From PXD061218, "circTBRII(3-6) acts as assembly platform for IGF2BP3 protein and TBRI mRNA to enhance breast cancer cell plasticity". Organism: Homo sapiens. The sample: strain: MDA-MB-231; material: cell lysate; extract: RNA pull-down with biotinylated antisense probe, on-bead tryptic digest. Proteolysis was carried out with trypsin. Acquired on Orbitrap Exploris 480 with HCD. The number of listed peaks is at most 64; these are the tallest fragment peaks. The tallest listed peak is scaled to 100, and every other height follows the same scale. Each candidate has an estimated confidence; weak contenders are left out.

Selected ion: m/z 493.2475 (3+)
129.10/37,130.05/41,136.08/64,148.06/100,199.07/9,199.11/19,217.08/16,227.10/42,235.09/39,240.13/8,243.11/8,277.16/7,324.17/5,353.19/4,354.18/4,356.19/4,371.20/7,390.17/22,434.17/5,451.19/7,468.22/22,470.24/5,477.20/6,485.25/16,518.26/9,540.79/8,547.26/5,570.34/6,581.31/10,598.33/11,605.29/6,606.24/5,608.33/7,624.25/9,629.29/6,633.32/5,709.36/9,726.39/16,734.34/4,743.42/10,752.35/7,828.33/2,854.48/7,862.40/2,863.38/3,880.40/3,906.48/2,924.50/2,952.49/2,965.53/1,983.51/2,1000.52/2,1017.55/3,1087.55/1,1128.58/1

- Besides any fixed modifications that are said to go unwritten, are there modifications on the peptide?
  No, none to report.

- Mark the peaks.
  148.06 y1 | 235.09 y2 | 624.25 y5 | 752.35 y6 | 880.40 y7 | 371.20 b3 | 485.25 b4 | 598.33 b5 | 726.39 b6 | 854.48 b7 | 540.79 b9++ | 130.05 y1-H2O | 217.08 y2-H2O | 606.24 y5-H2O | 734.34 y6-H2O | 862.40 y7-H2O | 863.38 y7-NH3 | 353.19 b3-H2O | 354.18 b3-NH3 | 468.22 b4-NH3 | 581.31 b5-NH3 | 709.36 b6-NH3 | 570.34 a5 | 199.11 int PE-CO | 227.10 int PE | 243.11 int NQ | 356.19 int QNI | 390.17 int PEY | 470.24 int NQNI | 477.20 int PEYS | 518.26 int KPEY | 136.08 Y immonium

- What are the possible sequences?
  KNQNIQKPEYSE
Certainty: firm, 99%

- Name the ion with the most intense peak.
  m/z 148.06 is labelled y1, which refers to the last residue (E), charge 1+.

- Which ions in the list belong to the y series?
  y1, y2, y5, y6 and y7.